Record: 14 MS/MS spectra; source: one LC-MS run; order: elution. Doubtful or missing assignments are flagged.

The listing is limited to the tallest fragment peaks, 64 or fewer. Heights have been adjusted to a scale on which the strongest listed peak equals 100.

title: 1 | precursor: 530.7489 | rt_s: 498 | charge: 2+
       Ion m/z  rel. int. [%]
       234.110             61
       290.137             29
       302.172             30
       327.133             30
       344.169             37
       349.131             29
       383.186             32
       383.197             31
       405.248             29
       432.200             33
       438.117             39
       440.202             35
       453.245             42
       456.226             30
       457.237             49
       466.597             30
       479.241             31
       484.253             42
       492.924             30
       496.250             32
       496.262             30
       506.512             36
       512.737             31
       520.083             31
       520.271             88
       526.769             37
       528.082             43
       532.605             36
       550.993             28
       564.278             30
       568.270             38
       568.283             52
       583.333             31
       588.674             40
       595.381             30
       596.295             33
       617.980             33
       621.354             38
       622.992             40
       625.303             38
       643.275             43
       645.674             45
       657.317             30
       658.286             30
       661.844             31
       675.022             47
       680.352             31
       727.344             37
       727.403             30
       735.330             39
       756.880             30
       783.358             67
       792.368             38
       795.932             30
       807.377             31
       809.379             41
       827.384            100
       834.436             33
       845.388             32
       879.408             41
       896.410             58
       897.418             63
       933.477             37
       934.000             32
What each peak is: 234.110 y2+ | 735.330 y8+ | 383.197 b4+ | 568.270 b6+ | 625.303 b7+ | 827.384 b9+ | 809.379 b9-H2O+ | 896.410 b10-H2O+ | 897.418 b10-H2O+ 13C
Leading candidate: PDIGGQGTTSQ (99%)
Molecular formula: C42H69N13O19
Protein: Isocitrate dehydrogenase [NAD] subunit gamma 1, mitochondrial (Idh3g, P70404)
Residues the ladder does not order: P1-I3, G5-Q6, S10-Q11

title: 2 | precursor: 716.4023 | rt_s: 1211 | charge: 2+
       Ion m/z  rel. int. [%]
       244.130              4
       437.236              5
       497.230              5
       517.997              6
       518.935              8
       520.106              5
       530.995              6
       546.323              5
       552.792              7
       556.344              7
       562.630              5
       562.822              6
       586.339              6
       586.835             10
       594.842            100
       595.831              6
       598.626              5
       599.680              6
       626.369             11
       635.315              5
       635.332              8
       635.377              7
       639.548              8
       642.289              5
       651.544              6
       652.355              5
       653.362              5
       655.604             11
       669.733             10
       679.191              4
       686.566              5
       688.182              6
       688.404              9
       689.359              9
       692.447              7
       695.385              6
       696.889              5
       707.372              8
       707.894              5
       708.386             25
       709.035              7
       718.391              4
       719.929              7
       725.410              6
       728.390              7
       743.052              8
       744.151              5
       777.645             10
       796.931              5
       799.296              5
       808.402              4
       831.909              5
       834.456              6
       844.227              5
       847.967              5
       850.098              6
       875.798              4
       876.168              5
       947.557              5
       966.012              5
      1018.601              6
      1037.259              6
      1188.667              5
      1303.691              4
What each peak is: 692.447 y5+ | 546.323 y9++ | 1188.667 y10+ | 594.842 y10++ | 1303.691 y11+ | 652.355 y11++ | 244.130 b2+ | 707.894 precursor-NH3++
Leading candidate: KDPGNEVKLRLY (90%)
Molecular formula: C64H106N18O19
Protein: Enoyl-CoA delta isomerase 2 (Eci2, Q9WUR2)
Residues the ladder does not order: G4-V7, K8-Y12

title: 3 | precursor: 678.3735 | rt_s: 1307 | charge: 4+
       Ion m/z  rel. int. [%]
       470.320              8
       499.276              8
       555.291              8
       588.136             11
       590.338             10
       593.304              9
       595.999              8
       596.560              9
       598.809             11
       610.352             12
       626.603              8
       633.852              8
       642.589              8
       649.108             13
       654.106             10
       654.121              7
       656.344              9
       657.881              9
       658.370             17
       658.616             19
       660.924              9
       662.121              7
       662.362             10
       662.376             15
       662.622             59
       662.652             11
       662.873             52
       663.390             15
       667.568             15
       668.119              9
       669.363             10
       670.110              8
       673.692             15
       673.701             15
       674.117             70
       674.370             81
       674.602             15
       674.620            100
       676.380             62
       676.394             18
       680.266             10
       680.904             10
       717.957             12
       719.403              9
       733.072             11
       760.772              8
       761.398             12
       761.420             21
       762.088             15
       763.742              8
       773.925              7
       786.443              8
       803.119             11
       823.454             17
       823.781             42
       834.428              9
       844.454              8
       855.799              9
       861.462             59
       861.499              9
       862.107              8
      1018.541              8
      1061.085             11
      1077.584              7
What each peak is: 676.380 y5+ | 861.499 y7+ | 555.291 y9++ | 598.809 y10++ | 719.403 y12++ | 1077.584 y18++ | 761.420 y19+++ | 823.454 y20+++ | 861.462 y21+++ | 499.276 b8++ | 844.454 y7-NH3+ | 662.376 precursor-CH4SO++++ | 674.117 precursor-NH3++++ | 674.370 precursor-NH3++++ 13C | 674.620 precursor-NH3++++ 13C2 | 823.781 y20+++ 13C
Leading candidate: KNWQNVRALYIKSTM(+15.99)GKPQRLY (90%)
Molecular formula: C122H196N36O32S
Protein: Large ribosomal subunit protein uL1 (Rpl10a, P53026)
Residues the ladder does not order: N5-A8, L9-Y10, I11-K12, T14-M15, G16-K17, P18-Y22

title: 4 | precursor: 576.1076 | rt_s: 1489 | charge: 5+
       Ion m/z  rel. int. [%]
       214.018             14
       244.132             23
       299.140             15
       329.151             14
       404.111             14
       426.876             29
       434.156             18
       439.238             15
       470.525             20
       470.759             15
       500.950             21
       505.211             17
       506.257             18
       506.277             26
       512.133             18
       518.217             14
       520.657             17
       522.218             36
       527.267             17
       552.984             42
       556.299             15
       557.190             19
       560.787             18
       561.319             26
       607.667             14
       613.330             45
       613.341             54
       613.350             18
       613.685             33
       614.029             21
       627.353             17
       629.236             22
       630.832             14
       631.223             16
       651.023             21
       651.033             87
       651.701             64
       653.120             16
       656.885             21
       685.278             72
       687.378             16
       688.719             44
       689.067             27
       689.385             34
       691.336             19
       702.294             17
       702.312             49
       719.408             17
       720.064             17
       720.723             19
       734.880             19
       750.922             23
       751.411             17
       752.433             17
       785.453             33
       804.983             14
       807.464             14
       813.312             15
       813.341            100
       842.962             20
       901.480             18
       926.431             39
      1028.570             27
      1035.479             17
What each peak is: 785.453 y6+ | 1028.570 y8+ | 613.330 y16+++ | 651.033 y17+++ | 688.719 y18+++ | 244.132 b2+ | 522.218 b4+ | 685.278 b5+ | 813.341 b6+ | 926.431 b7+ | 506.277 y8-NH3++ | 439.238 int. PRNA
Leading candidate: KDDYYQILGVPRNASQKDIKKAYY (90%)
Molecular formula: C131H202N34O39
Protein: DnaJ homolog subfamily A member 3, mitochondrial (Dnaja3, Q99M87)
Residues the ladder does not order: K1-D2, D3-Y4, G9-Q16, K17-D18, I19-Y24

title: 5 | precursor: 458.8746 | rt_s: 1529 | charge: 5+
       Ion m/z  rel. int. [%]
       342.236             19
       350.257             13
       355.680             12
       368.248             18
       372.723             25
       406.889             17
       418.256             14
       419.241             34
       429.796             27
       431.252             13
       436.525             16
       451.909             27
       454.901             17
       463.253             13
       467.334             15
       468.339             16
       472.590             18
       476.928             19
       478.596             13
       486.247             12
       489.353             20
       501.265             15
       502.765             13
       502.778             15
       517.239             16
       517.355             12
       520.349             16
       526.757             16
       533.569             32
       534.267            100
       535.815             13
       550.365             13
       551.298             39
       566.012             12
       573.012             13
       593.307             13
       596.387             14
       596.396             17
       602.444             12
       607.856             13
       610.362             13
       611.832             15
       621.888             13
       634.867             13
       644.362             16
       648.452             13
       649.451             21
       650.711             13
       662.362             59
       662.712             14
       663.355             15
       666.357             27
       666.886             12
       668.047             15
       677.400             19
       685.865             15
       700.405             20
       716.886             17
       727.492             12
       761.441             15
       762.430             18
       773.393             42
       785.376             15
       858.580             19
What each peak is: 520.349 y4+ | 648.452 y5+ | 858.580 y7+ | 429.796 y7++ | 419.241 b3+ | 534.267 b4+ | 662.362 b5+ | 761.441 b6+ | 666.357 b11++ | 716.886 b12++ | 517.239 b4-NH3+ | 644.362 b5-H2O+ | 593.307 b10-H2O++ | 467.334 int. PLKK | 727.492 int. PLKKFL
Leading candidate: RVYDKVQNEAKTPLKKFLL (90%)
Molecular formula: C106H176N28O28
Protein: Long-chain-fatty-acid--CoA ligase 5 (Acsl5, Q8JZR0)
Residues the ladder does not order: R1-Y3, Q7-K11, P13-L14, K16-L19

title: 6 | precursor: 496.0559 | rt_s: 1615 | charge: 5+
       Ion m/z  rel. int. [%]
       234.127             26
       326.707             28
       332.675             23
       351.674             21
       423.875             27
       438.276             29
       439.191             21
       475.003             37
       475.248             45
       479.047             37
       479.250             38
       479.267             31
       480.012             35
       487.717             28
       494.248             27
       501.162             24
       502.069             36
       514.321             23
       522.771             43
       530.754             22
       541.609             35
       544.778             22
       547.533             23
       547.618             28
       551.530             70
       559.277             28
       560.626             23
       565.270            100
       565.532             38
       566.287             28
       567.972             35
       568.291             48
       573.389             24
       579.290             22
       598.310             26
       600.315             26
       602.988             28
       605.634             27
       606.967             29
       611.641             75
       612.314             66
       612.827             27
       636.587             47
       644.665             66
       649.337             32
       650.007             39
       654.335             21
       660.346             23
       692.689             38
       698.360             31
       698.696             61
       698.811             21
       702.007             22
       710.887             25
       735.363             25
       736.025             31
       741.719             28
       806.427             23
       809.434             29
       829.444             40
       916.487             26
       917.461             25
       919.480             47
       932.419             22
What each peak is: 565.270 y5+ | 351.674 y6++ | 932.419 y8+ | 530.754 y9++ | 579.290 y10++ | 611.641 y15+++ | 649.337 y16+++ | 698.360 y17+++ | 660.346 b11++ | 698.696 y17+++ 13C
Leading candidate: SPAQFLYRIDQPKETHAFGRD (90%)
Molecular formula: C111H166N32O33
Residues the ladder does not order: S1-Q4, Y7-Q11, E14-T15, A17-D21

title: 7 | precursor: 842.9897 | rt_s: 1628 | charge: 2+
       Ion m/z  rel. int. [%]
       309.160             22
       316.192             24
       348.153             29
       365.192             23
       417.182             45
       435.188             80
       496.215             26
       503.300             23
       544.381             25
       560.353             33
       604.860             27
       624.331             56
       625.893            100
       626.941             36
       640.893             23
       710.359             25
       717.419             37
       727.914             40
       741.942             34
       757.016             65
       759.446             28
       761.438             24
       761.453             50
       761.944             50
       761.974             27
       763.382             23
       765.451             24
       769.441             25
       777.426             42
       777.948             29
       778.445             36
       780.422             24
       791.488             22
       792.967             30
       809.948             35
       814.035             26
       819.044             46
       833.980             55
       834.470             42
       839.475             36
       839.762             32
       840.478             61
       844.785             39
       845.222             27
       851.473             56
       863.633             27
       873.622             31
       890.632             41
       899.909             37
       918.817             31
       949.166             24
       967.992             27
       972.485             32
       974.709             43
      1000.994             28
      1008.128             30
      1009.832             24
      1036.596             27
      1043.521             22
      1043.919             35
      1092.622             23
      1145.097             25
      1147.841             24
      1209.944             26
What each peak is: 544.381 y5+ | 625.893 y12++ | 761.453 y15++ | 348.153 b3+ | 435.188 b4+ | 727.914 b14++ | 777.426 b15++ | 417.182 b4-H2O+ | 710.359 b7-H2O+ | 833.980 precursor-H2O++ | 834.470 precursor-NH3++
Leading candidate: YPSSPPVVNTVKGKVL (90%)
Molecular formula: C78H129N19O22
Protein: Carboxylesterase 1D (Ces1d, Q8VCT4)
Residues the ladder does not order: P2-S3, P5-V11, K12-K14

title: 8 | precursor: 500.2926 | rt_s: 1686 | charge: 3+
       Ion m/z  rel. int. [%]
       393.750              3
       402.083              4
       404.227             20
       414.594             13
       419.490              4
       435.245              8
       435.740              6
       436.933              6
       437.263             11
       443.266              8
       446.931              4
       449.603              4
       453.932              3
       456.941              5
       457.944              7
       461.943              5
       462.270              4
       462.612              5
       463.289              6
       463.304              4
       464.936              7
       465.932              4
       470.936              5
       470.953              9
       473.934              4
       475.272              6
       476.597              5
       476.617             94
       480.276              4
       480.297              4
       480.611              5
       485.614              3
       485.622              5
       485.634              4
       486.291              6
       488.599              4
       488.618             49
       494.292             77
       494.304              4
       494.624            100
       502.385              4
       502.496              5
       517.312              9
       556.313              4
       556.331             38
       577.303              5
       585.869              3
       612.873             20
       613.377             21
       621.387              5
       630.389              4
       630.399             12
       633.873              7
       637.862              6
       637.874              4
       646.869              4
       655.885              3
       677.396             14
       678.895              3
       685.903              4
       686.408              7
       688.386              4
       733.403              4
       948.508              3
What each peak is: 404.227 y4+ | 517.312 y5+ | 630.389 y6+ | 393.750 y7++ | 621.387 y10++ | 414.594 y10+++ | 685.903 y11++ | 435.245 b6++ | 613.377 y6-NH3+ | 463.289 y8-NH3++ | 556.331 y9-NH3++ | 612.873 y10-NH3++ | 677.396 y11-NH3++ | 494.292 precursor-H2O+++ | 494.624 precursor-NH3+++
Leading candidate: QELWRRLLGRTA (99%)
Molecular formula: C66H111N23O17
Protein: Hydroxyproline dehydrogenase (Prodh2, Q8VCZ9)
Residues the ladder does not order: L3-R5, G9-A12

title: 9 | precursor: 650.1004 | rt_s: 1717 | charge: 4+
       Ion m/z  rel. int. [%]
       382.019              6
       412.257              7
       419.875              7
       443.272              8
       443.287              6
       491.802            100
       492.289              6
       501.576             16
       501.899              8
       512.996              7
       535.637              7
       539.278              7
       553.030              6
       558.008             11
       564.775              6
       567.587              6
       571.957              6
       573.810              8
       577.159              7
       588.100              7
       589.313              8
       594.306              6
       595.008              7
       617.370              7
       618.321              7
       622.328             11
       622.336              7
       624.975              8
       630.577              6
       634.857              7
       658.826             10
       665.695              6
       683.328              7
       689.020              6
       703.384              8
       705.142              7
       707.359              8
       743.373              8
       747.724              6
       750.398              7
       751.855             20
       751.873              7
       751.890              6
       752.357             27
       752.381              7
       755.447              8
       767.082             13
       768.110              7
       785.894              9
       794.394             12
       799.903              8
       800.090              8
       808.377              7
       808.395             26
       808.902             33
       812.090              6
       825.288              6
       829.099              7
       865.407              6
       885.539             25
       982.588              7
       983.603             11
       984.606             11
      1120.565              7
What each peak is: 885.539 y8+ | 443.272 y8++ | 982.588 y9+ | 491.802 y9++ | 683.328 b13++ | 751.855 b14++ | 501.576 b14+++ | 808.395 b15++ | 752.357 b14++ 13C | 808.902 b15++ 13C
Leading candidate: (+42.01)-ASVSTHGNQEKSPHLPPLSKQSLL (60%)

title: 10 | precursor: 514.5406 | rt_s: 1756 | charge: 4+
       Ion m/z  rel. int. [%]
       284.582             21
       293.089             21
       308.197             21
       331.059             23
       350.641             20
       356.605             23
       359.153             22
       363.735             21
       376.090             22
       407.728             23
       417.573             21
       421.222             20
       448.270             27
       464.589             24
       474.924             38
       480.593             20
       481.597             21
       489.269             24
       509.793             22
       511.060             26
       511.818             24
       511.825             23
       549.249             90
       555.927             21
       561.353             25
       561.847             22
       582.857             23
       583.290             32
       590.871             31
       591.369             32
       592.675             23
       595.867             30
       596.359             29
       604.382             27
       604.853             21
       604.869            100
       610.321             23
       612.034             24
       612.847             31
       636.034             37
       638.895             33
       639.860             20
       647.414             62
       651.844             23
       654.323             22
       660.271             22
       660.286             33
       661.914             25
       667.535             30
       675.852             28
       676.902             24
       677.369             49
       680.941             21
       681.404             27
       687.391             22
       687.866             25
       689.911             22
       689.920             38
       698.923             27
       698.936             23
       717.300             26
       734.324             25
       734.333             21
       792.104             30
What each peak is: 549.249 y4+ | 734.324 y6+ | 511.818 b10++ | 561.353 b11++ | 604.869 b12++ | 689.920 b14++ | 636.034 b18+++ | 660.286 y5-NH3+ | 717.300 y6-NH3+ | 359.153 y6-NH3++ | 595.867 b12-H2O++ | 596.359 b12-NH3++ | 681.404 b14-NH3++
Leading candidate: GLRLGANALRVSLGQQRDM (90%)
Molecular formula: C85H151N31O26S
Protein: Methenyltetrahydrofolate synthase domain-containing protein (Mthfsd, Q3URQ7)
Residues the ladder does not order: G1-R10, Q16-D18

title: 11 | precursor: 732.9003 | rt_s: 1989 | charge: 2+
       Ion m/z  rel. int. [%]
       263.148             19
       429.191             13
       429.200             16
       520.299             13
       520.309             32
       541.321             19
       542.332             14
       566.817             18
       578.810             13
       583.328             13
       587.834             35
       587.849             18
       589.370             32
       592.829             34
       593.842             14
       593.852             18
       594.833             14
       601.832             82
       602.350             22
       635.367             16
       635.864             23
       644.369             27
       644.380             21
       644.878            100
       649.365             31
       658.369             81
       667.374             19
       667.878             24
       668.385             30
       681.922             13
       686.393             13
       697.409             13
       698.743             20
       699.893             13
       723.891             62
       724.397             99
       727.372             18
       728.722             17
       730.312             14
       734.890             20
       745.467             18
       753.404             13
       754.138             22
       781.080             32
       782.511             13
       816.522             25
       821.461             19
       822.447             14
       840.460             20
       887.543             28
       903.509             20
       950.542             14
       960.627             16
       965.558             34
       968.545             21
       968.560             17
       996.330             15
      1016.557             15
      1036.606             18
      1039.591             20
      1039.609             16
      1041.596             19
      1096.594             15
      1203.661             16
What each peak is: 965.558 y8+ | 1036.606 y9+ | 583.328 y10++ | 668.385 y12++ | 429.200 b4+ | 727.372 b7+ | 840.460 b8+ | 968.545 b9+ | 1039.591 b10+ | 520.299 b10++ | 601.832 b11++ | 658.369 b12++ | 822.447 b8-H2O+ | 950.542 b9-H2O+ | 592.829 b11-H2O++ | 649.365 b12-H2O++ | 723.891 precursor-H2O++ | 724.397 precursor-NH3++
Leading candidate: EGLEAARLKAYLM (99%)
Molecular formula: C65H109N17O19S
Protein: Betaine--homocysteine S-methyltransferase 1 (Bhmt, O35490)
Residues the ladder does not order: G2-L3, A6-R7

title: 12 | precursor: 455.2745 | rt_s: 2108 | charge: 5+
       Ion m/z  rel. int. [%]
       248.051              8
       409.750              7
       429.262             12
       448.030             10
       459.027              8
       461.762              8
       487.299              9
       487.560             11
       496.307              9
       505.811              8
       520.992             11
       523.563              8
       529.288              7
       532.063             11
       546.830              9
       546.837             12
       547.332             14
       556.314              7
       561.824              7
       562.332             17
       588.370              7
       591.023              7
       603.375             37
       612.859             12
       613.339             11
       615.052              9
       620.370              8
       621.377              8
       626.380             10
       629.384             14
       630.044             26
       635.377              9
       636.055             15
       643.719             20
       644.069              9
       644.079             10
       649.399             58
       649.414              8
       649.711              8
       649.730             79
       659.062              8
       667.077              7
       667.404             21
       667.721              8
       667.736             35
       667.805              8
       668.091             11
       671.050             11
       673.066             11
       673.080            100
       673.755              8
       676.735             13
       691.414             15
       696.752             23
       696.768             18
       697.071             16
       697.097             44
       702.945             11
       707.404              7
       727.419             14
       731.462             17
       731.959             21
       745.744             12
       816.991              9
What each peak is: 546.837 y9++ | 603.375 y10++ | 702.945 y12++ | 731.462 y13++ | 520.992 y14+++ | 649.399 y18+++ | 673.080 y19+++ | 696.752 y20+++ | 649.730 y18+++ 13C | 731.959 y13++ 13C
Leading candidate: (+42.01)-AAAAASRAVGAKLGLREIRVHL (90%)
Molecular formula: C99H174N34O27
Protein: NADH dehydrogenase [ubiquinone] 1 alpha subcomplex subunit 2 (Ndufa2, Q9CQ75)
Residues the ladder does not order: A1-A2, A5-A8, A11-K12, G14-L22

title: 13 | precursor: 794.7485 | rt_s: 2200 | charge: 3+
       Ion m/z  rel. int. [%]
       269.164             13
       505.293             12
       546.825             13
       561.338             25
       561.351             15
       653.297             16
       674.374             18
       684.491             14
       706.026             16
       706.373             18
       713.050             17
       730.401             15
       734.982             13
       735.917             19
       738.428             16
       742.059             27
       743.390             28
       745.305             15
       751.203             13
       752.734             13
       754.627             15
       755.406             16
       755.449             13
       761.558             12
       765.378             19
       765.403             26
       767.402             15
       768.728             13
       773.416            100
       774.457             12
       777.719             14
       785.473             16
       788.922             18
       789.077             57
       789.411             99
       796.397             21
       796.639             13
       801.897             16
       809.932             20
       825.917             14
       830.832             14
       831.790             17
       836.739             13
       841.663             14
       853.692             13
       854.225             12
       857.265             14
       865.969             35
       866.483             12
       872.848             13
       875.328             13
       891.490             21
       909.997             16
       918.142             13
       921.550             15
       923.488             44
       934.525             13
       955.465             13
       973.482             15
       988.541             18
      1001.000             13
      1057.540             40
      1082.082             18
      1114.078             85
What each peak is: 269.164 y2+ | 561.338 y11++ | 735.917 y14++ | 865.969 y16++ | 923.488 y17++ | 713.050 y19+++ | 742.059 y20+++ | 765.378 b7+ | 1001.000 b19++ | 1057.540 b20++ | 1114.078 b21++ | 891.490 y17-CH4SO++ | 773.416 precursor-CH4SO+++ | 789.077 precursor-NH3+++ | 789.411 precursor-NH3+++ 13C
Leading candidate: GTSYKDLM(+15.99)PHDLARAALSGLLH (90%)
Molecular formula: C104H168N30O32S
Protein: Trifunctional enzyme subunit beta, mitochondrial (Hadhb, Q99JY0)
Residues the ladder does not order: G1-T2, Y4-K5, P9-D11, L12-G19

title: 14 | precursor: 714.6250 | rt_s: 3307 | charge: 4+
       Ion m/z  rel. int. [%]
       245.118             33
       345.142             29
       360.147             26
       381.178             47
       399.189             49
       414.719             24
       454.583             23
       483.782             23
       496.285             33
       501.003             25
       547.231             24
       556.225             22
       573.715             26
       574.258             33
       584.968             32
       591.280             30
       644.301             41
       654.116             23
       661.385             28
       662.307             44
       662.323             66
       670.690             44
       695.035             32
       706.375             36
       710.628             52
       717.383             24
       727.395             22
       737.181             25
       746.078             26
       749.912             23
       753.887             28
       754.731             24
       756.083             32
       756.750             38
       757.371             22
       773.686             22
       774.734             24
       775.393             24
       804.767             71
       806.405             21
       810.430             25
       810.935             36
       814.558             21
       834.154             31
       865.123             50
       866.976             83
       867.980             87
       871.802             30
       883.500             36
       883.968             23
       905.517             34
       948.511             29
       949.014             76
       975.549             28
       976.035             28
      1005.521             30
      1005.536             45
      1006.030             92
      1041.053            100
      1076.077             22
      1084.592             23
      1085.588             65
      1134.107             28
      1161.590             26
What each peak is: 245.118 y2+ | 753.887 y12++ | 810.430 y13++ | 866.976 y14++ | 948.511 y15++ | 1005.521 y16++ | 670.690 y16+++ | 1041.053 y17++ | 804.767 y20+++ | 345.142 b3+ | 591.280 b5+ | 662.307 b6+ | 775.393 b7+ | 905.517 b16++ | 574.258 b5-NH3+ | 644.301 b6-H2O+ | 810.935 y13++ 13C
Leading candidate: QDTVFALANYILFKGKWKQPFDPE (99%)
Molecular formula: C137H199N31O36
Protein: Alpha-1-antitrypsin 1-4 (Serpina1d, Q00897)
Residues the ladder does not order: Q1-T3, F13-K16, W17-D22, P23-E24

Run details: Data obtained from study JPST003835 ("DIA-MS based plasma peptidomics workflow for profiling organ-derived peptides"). Taxon: Mus musculus. Which protease was used? None; the peptides were measured undigested. MS/MS acquired on timsTOF HT.